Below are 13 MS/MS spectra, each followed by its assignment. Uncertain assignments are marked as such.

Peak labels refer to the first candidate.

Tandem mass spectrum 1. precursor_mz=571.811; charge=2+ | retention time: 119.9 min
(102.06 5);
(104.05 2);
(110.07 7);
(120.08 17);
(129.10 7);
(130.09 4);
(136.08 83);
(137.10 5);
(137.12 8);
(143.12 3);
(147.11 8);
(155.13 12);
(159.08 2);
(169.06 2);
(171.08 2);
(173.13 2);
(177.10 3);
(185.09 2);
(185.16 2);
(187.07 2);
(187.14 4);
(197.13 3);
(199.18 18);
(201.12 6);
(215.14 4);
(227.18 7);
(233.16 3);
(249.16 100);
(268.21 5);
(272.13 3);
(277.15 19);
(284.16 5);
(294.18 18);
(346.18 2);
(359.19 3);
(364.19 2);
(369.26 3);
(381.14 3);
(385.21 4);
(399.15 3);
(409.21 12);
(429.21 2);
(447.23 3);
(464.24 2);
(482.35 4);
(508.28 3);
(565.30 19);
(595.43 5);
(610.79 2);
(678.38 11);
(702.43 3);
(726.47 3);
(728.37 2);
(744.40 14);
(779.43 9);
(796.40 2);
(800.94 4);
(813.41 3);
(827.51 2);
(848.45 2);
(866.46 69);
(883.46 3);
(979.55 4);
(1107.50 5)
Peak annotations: [(147.11, "y1+"), (294.18, "y2+"), (409.21, "y3+"), (508.28, "y4+"), (565.30, "y5+"), (678.38, "y6+"), (779.43, "y7+"), (866.46, "y8+"), (979.55, "y9+"), (277.15, "b2+"), (364.19, "b3+"), (129.10, "y1-H2O+"), (130.09, "y1-NH3+"), (848.45, "y8-H2O+"), (346.18, "b3-H2O+"), (447.23, "b4-H2O+"), (249.16, "a2+"), (173.13, "int(IS-CO)"), (187.14, "int(TI-CO)"), (197.13, "int(TI-H2O)"), (201.12, "int(IS)"), (215.14, "int(TI)"), (272.13, "int(GVD)"), (359.19, "int(STIG)"), (385.21, "int(IGVD)"), (120.08, "immonium F"), (136.08, "immonium Y")]
ID: YISTIGVDFK
Confidence in the match: very strong
Alternative assignments: none

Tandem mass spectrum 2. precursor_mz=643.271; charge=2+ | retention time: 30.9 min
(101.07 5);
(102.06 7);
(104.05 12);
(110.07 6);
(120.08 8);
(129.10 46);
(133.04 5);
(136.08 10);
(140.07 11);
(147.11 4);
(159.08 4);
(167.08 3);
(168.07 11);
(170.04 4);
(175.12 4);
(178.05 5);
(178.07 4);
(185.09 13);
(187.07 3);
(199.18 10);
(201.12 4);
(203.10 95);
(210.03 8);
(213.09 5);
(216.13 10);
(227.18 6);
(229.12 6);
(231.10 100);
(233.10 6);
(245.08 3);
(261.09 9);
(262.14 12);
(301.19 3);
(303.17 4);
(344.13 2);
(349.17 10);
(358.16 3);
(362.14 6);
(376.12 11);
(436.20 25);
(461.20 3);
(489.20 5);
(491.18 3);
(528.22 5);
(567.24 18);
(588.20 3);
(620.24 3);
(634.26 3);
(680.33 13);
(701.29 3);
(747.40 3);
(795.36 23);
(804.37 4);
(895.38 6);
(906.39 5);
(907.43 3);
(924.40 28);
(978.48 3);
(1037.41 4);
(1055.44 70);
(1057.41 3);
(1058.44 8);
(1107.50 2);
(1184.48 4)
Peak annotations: [(262.14, "y2+"), (349.17, "y3+"), (436.20, "y4+"), (567.24, "y5+"), (680.33, "y6+"), (795.36, "y7+"), (924.40, "y8+"), (1055.44, "y9+"), (528.22, "y9++"), (1184.48, "y10+"), (231.10, "b2+"), (362.14, "b3+"), (491.18, "b4+"), (906.39, "y8-H2O+"), (213.09, "b2-H2O+"), (344.13, "b3-H2O+"), (588.20, "b5-H2O+"), (701.29, "b6-H2O+"), (203.10, "a2+"), (634.26, "precursor-H2O++"), (201.12, "int(DL-CO)"), (216.13, "int(SK)"), (229.12, "int(DL)"), (233.10, "int(EM-CO)"), (245.08, "int(ED)"), (261.09, "int(EM)"), (303.17, "int(SSK)"), (358.16, "int(EDL)"), (376.12, "int(MED)"), (489.20, "int(MEDL)"), (102.06, "immonium E"), (104.05, "immonium M")]
ID: TEMEDLMSSKD
Confidence in the match: very strong
Alternative assignments: none

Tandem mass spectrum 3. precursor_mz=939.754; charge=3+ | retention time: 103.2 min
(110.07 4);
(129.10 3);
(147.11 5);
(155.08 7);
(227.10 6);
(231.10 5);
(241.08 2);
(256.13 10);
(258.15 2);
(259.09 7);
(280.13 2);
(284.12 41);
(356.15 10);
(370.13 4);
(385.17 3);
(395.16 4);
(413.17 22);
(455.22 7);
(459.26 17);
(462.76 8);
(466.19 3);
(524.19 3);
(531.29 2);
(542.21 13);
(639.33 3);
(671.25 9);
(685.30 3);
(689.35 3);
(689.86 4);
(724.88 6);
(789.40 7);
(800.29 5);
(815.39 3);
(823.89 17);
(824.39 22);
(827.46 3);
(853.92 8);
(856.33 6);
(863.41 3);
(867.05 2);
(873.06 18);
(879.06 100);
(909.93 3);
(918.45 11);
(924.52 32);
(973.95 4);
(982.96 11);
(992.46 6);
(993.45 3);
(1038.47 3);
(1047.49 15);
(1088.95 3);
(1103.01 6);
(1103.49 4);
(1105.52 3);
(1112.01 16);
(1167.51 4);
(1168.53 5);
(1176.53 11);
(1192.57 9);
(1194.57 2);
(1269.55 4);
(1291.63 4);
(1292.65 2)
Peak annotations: [(147.11, "y1+"), (459.26, "y4+"), (827.46, "y8+"), (924.52, "y9+"), (462.76, "y9++"), (531.29, "y10++"), (689.35, "y13++"), (724.88, "y14++"), (789.40, "y15++"), (853.92, "y16++"), (918.45, "y17++"), (982.96, "y18++"), (1047.49, "y19++"), (1112.01, "y20++"), (1176.53, "y21++"), (1269.55, "y23++"), (879.06, "y24+++"), (280.13, "b3+"), (466.19, "b5+"), (129.10, "y1-H2O+"), (258.15, "y2-NH3+"), (909.93, "y17-NH3++"), (973.95, "y18-H2O++"), (1038.47, "y19-H2O++"), (1103.01, "y20-H2O++"), (1103.49, "y20-NH3++"), (1167.51, "y21-H2O++"), (155.08, "a2+"), (256.13, "int(PAS)"), (284.12, "int(PGE)"), (413.17, "int(PGEE)"), (542.21, "int(PGEEE)"), (671.25, "int(PGEEEE)"), (110.07, "immonium H"), (689.86, "y13++ iso1")]
ID: [-17.0265]-QAPGEEEEEEEEATNTHPPASLPSQK
Confidence in the match: very strong
Alternative assignments: none

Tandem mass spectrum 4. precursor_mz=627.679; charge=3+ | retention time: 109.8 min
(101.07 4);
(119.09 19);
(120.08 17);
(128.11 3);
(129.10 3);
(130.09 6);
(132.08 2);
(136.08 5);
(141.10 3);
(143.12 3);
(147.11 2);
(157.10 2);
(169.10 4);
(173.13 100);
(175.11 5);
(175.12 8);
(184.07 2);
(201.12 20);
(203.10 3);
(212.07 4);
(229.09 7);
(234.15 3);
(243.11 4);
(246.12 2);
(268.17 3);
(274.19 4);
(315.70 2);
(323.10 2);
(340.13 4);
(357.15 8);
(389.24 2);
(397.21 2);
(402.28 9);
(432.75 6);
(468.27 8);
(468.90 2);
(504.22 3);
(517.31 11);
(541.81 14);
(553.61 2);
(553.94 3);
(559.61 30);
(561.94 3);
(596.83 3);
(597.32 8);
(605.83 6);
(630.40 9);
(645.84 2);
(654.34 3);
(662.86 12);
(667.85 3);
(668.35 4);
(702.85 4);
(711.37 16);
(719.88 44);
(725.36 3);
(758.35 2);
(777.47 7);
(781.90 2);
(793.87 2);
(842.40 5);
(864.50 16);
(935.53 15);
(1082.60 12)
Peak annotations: [(175.12, "y1+"), (274.19, "y2+"), (402.28, "y3+"), (517.31, "y4+"), (630.40, "y5+"), (315.70, "y5++"), (777.47, "y6+"), (389.24, "y6++"), (864.50, "y7+"), (432.75, "y7++"), (935.53, "y8+"), (468.27, "y8++"), (1082.60, "y9+"), (541.81, "y9++"), (605.83, "y10++"), (662.86, "y11++"), (596.83, "y10-H2O++"), (597.32, "y10-NH3++"), (711.37, "y12-H2O++"), (654.34, "b6-NH3+"), (101.07, "immonium Q"), (120.08, "immonium F")]
ID: IKSLN[+0.9840]NQFASFIDKVR
Confidence in the match: moderate
Alternative assignments: IKSLNNQFASFIDKVR with an M+1 precursor [very weak]; IKSLNN[+0.9840]QFASFIDKVR [very weak]

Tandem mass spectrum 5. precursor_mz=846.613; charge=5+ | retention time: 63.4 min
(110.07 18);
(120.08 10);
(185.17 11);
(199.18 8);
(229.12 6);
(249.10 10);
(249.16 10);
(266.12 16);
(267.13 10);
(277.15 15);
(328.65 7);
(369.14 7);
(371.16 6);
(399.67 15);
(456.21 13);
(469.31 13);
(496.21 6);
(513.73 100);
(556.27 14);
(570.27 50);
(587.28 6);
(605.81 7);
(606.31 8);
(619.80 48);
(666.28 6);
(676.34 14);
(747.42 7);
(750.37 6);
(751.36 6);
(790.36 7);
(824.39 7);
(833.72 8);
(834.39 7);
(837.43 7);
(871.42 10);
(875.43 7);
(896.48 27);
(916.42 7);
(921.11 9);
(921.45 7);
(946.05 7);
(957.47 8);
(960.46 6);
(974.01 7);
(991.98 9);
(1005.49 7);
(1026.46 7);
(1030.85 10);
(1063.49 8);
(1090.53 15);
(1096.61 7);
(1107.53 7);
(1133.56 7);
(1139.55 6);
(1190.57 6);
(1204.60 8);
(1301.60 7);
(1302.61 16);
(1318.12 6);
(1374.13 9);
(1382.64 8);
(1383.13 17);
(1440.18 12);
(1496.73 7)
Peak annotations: [(267.13, "y2+"), (747.42, "y6+"), (1090.53, "y9+"), (1318.12, "y22++"), (1382.64, "y23++"), (266.12, "b2+"), (371.16, "b7++"), (399.67, "b8++"), (456.21, "b9++"), (1026.46, "b10+"), (513.73, "b10++"), (570.27, "b11++"), (619.80, "b12++"), (676.34, "b13++"), (1374.13, "y23-NH3++"), (249.10, "b2-NH3+"), (229.12, "int(LD)"), (110.07, "immonium H"), (120.08, "immonium F"), (1383.13, "y23++ iso1")]
ID: HQHGSHGGLDIVIIEQEDDSDRHLAQHLNNDRNPLFT with an M+1 precursor
Confidence in the match: strong
Alternative assignments: none

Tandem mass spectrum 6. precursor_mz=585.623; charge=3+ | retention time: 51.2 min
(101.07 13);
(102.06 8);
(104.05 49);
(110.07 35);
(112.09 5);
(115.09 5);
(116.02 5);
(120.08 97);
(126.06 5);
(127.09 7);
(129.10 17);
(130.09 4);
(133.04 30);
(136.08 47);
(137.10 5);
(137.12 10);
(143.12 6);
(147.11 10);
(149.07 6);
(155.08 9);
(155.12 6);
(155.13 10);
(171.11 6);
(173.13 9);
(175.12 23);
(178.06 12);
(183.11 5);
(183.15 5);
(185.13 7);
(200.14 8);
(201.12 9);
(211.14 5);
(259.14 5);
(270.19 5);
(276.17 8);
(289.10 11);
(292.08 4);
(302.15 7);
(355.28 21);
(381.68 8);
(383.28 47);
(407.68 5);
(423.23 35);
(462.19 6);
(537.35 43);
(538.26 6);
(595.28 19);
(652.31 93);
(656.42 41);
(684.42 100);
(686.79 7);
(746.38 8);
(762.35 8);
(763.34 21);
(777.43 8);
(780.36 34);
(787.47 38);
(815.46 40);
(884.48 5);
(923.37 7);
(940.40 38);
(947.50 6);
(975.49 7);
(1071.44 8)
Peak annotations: [(175.12, "y1+"), (276.17, "y2+"), (423.23, "y3+"), (538.26, "y4+"), (595.28, "y5+"), (652.31, "y6+"), (780.36, "y7+"), (940.40, "y8+"), (1071.44, "y9+"), (686.79, "y12++"), (270.19, "b2+"), (383.28, "b3+"), (537.35, "b5+"), (684.42, "b6+"), (815.46, "b7+"), (975.49, "b8+"), (259.14, "y2-NH3+"), (762.35, "y7-H2O+"), (763.34, "y7-NH3+"), (381.68, "y7-H2O++"), (923.37, "y8-NH3+"), (462.19, "y8-NH3++"), (127.09, "b2-NH3++"), (355.28, "a3+"), (656.42, "a6+"), (787.47, "a7+"), (947.50, "a8+"), (155.08, "int(PG)"), (183.15, "int(IP-CO)"), (211.14, "int(IP)"), (289.10, "int(C[+57.0215]Q)"), (292.08, "int(MC[+57.0215])"), (302.15, "int(PGF)"), (101.07, "immonium Q"), (104.05, "immonium M"), (112.09, "immonium R-NH3"), (120.08, "immonium F"), (133.04, "immonium C(cam)")]
ID: RIIPGFMC[+57.0215]QGGDFTR
Confidence in the match: very strong
Alternative assignments: none

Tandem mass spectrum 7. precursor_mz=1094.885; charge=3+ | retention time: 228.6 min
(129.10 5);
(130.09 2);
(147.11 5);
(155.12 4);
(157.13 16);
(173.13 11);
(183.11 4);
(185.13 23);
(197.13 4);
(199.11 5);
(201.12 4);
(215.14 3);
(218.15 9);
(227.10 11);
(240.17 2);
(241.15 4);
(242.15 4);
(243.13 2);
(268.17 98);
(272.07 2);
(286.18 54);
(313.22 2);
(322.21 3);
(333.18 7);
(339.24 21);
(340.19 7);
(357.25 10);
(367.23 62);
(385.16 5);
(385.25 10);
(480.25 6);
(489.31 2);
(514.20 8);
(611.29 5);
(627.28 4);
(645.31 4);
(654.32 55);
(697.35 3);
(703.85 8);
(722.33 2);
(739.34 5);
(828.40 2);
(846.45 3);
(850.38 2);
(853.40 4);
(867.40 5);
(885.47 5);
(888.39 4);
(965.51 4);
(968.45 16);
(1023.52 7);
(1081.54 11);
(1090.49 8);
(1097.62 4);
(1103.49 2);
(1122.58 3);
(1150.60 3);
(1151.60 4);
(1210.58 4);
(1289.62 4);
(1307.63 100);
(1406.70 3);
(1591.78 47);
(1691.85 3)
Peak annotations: [(147.11, "y1+"), (218.15, "y2+"), (333.18, "y3+"), (480.25, "y4+"), (611.29, "y5+"), (739.34, "y6+"), (867.40, "y7+"), (968.45, "y8+"), (1081.54, "y9+"), (1210.58, "y10+"), (1307.63, "y11+"), (654.32, "y11++"), (1406.70, "y12+"), (703.85, "y12++"), (846.45, "y15++"), (129.10, "y1-H2O+"), (130.09, "y1-NH3+"), (201.12, "y2-NH3+"), (850.38, "y7-NH3+"), (1289.62, "y11-H2O+"), (645.31, "y11-H2O++"), (157.13, "int(AL-CO)"), (185.13, "int(AL)"), (197.13, "int(VP)"), (199.11, "int(PE-CO)"), (215.14, "int(LT)"), (227.10, "int(PE)"), (243.13, "int(EL)"), (268.17, "int(ALT-H2O)"), (286.18, "int(ALT)"), (340.19, "int(PEL)"), (385.25, "int(ALTV)"), (697.35, "int(PELTQQ)")]
ID: [+42.0106]-GFAPLTSRGSQQYRALTVPELTQQMFDAK
Confidence in the match: strong
Alternative assignments: none

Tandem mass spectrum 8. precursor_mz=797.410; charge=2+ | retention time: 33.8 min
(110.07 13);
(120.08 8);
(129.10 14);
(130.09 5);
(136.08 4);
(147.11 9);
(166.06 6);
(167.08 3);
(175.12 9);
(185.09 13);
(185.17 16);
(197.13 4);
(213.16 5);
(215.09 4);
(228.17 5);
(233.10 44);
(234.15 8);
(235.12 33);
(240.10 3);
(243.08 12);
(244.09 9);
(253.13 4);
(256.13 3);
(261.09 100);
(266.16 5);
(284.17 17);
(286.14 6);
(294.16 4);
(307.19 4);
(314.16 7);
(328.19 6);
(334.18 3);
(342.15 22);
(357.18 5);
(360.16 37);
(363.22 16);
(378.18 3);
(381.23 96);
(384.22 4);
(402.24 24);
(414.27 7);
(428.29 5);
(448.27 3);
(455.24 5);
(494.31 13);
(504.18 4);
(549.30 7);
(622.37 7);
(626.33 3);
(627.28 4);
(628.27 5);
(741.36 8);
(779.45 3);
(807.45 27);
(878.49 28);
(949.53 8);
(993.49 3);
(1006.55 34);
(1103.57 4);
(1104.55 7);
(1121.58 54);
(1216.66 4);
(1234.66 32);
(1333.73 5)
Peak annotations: [(147.11, "y1+"), (284.17, "y2+"), (381.23, "y3+"), (494.31, "y4+"), (622.37, "y5+"), (807.45, "y7+"), (878.49, "y8+"), (949.53, "y9+"), (1006.55, "y10+"), (1121.58, "y11+"), (1234.66, "y12+"), (1333.73, "y13+"), (261.09, "b2+"), (360.16, "b3+"), (129.10, "y1-H2O+"), (130.09, "y1-NH3+"), (266.16, "y2-H2O+"), (363.22, "y3-H2O+"), (1103.57, "y11-H2O+"), (1104.55, "y11-NH3+"), (1216.66, "y12-H2O+"), (243.08, "b2-H2O+"), (342.15, "b3-H2O+"), (627.28, "b6-H2O+"), (233.10, "a2+"), (185.17, "int(VI-CO)"), (213.16, "int(VI)"), (235.12, "int(PH)"), (244.09, "int(DGA)"), (286.14, "int(IDG)"), (328.19, "int(VID)"), (357.18, "int(IDGA)"), (110.07, "immonium H")]
ID: EMVIDGAAGQQLPHK
Confidence in the match: very strong
Alternative assignments: none

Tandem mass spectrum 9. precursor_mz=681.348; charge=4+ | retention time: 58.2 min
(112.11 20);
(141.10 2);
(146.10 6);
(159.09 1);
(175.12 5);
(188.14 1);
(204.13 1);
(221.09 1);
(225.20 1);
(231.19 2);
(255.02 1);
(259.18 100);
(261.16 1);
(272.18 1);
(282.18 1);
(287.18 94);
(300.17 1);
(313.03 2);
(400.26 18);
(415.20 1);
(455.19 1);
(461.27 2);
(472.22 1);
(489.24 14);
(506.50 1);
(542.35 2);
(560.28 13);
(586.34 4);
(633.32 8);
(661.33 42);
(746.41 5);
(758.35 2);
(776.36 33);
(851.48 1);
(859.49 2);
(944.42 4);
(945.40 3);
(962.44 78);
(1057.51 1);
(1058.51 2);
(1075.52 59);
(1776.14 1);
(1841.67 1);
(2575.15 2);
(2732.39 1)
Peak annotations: [(175.12, "y1+"), (489.24, "y4+"), (560.28, "y5+"), (661.33, "y6+"), (776.36, "y7+"), (962.44, "y8+"), (1075.52, "y9+"), (415.20, "y3-NH3+"), (472.22, "y4-NH3+"), (758.35, "y7-H2O+"), (944.42, "y8-H2O+"), (1057.51, "y9-H2O+"), (272.18, "int(LW-CO)"), (300.17, "int(LW)"), (159.09, "immonium W"), (1058.51, "y9-H2O+ iso1")]
ID: MERFEVLGIPFSLQLWDTAGQER
Confidence in the match: strong
Alternative assignments: none

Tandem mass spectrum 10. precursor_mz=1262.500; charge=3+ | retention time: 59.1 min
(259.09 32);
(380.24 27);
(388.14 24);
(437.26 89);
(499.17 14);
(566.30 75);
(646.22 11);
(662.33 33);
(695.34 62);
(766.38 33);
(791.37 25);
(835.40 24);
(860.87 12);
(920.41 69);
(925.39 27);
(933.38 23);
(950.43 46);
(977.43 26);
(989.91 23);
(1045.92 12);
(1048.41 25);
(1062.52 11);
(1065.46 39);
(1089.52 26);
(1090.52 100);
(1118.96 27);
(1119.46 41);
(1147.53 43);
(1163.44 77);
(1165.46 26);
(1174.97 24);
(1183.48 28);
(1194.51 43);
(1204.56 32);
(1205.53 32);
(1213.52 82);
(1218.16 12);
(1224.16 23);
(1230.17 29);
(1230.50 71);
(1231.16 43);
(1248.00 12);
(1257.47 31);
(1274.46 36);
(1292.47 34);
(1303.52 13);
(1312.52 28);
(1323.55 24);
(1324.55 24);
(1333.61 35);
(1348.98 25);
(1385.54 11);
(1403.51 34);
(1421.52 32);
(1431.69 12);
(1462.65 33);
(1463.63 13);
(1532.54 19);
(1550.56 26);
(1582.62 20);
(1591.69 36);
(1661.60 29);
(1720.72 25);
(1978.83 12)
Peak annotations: [(662.33, "y6+"), (259.09, "b2+"), (388.14, "b3+"), (646.22, "b5+"), (499.17, "b4-H2O+")]
ID: EEEEEEEEEEEEEEEEEEESLQETLAEVESK
Confidence in the match: weak
Alternative assignments: none

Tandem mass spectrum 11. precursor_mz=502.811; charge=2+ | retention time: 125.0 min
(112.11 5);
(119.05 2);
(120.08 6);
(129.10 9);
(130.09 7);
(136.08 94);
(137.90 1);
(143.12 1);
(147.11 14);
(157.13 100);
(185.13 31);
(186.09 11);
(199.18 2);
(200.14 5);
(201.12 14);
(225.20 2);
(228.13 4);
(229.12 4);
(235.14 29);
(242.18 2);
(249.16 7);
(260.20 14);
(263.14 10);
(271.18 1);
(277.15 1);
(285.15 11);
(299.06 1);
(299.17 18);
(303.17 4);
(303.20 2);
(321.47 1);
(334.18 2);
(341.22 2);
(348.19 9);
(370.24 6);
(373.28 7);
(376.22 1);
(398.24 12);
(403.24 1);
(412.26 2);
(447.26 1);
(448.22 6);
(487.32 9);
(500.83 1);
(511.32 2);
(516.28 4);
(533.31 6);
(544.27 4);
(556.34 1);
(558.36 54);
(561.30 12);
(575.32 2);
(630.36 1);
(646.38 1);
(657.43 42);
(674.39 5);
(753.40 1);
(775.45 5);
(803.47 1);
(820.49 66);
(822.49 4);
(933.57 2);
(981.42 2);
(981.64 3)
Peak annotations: [(147.11, "y1+"), (260.20, "y2+"), (373.28, "y3+"), (487.32, "y4+"), (558.36, "y5+"), (657.43, "y6+"), (820.49, "y7+"), (933.57, "y8+"), (185.13, "b2+"), (348.19, "b3+"), (129.10, "y1-H2O+"), (130.09, "y1-NH3+"), (242.18, "y2-H2O+"), (157.13, "a2+"), (186.09, "int(AN)"), (200.14, "int(NL-CO)"), (228.13, "int(NL)"), (235.14, "int(YV-CO)"), (249.16, "int(LY-CO)"), (263.14, "int(YV)"), (277.15, "int(LY)"), (285.15, "int(VAN)"), (299.17, "int(ANL)"), (334.18, "int(YVA)"), (341.22, "int(NLI)"), (376.22, "int(LYV)"), (398.24, "int(VANL)"), (412.26, "int(ANLI)"), (448.22, "int(YVAN)"), (136.08, "immonium Y")]
ID: ALYVANLIK
Confidence in the match: very strong
Alternative assignments: none

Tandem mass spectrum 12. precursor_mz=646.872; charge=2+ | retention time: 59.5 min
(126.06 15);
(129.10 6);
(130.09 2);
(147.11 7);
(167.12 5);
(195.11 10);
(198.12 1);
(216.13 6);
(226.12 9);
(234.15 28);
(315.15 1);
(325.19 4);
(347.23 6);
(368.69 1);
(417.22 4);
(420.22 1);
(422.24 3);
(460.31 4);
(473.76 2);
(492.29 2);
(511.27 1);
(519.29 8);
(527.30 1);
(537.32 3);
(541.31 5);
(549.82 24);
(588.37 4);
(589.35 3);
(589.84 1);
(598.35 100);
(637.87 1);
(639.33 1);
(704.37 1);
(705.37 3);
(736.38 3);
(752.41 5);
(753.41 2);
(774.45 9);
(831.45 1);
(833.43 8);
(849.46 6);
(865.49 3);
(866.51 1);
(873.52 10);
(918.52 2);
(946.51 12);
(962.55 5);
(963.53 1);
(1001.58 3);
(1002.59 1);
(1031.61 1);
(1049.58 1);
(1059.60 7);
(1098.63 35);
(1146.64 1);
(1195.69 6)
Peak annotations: [(147.11, "y1+"), (234.15, "y2+"), (347.23, "y3+"), (460.31, "y4+"), (588.37, "y5+"), (774.45, "y6+"), (873.52, "y7+"), (1001.58, "y8+"), (1098.63, "y9+"), (549.82, "y9++"), (1195.69, "y10+"), (598.35, "y10++"), (195.11, "b2+"), (420.22, "b4+"), (519.29, "b5+"), (705.37, "b6+"), (833.43, "b7+"), (946.51, "b8+"), (1059.60, "b9+"), (1146.64, "b10+"), (129.10, "y1-H2O+"), (130.09, "y1-NH3+"), (216.13, "y2-H2O+"), (492.29, "y8-H2O++"), (541.31, "y9-NH3++"), (589.35, "y10-H2O++"), (589.84, "y10-NH3++"), (167.12, "a2+"), (918.52, "a8+"), (1031.61, "a9+"), (637.87, "precursor-H2O++"), (198.12, "int(PQ-CO)"), (226.12, "int(PQ)"), (315.15, "int(WQ)"), (325.19, "int(PQV)"), (422.24, "int(PPQV)"), (511.27, "int(PQVW)"), (639.33, "int(PQVWQ)"), (736.38, "int(PPQVWQ)"), (752.41, "int(PQVWQL)")]
ID: PPPQVWQLISK
Confidence in the match: very strong
Alternative assignments: none

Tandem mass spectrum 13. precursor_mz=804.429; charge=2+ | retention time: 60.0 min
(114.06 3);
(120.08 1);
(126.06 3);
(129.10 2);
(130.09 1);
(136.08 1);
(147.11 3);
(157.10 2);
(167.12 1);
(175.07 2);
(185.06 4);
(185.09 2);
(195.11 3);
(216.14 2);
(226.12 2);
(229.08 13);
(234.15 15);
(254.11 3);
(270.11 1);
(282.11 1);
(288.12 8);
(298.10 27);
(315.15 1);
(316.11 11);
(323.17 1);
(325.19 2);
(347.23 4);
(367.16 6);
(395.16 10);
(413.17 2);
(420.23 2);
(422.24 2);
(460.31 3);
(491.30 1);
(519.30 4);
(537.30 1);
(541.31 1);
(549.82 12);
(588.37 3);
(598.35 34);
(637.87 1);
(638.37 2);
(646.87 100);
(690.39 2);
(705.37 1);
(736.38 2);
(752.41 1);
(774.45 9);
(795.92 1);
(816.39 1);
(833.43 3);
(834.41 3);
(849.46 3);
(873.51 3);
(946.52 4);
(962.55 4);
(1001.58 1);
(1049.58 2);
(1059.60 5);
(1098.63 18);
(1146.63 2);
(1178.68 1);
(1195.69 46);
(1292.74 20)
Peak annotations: [(147.11, "y1+"), (234.15, "y2+"), (347.23, "y3+"), (460.31, "y4+"), (588.37, "y5+"), (774.45, "y6+"), (873.51, "y7+"), (1001.58, "y8+"), (1098.63, "y9+"), (549.82, "y9++"), (1195.69, "y10+"), (598.35, "y10++"), (1292.74, "y11+"), (646.87, "y11++"), (690.39, "y12++"), (114.06, "b1+"), (229.08, "b2+"), (316.11, "b3+"), (413.17, "b4+"), (834.41, "b8+"), (129.10, "y1-H2O+"), (130.09, "y1-NH3+"), (216.14, "y2-H2O+"), (637.87, "y11-H2O++"), (298.10, "b3-H2O+"), (395.16, "b4-H2O+"), (816.39, "b8-H2O+"), (288.12, "a3+"), (795.92, "precursor-NH3++"), (157.10, "int(SP-CO)"), (167.12, "int(PP-CO)"), (185.09, "int(SP)"), (195.11, "int(PP)"), (226.12, "int(PQ)"), (315.15, "int(WQ)"), (323.17, "int(PPQ)"), (325.19, "int(PQV)"), (420.23, "int(PPPQ)"), (422.24, "int(PPQV)"), (519.30, "int(PPPQV)"), (541.31, "int(WQLI)"), (705.37, "int(PPPQVW)"), (736.38, "int(PPQVWQ)"), (752.41, "int(PQVWQL)")]
ID: [+42.0106]-ADSPPPQVWQLISK
Confidence in the match: very strong
Alternative assignments: none

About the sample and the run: Sample organism: Homo sapiens. How were the ions fragmented? By HCD.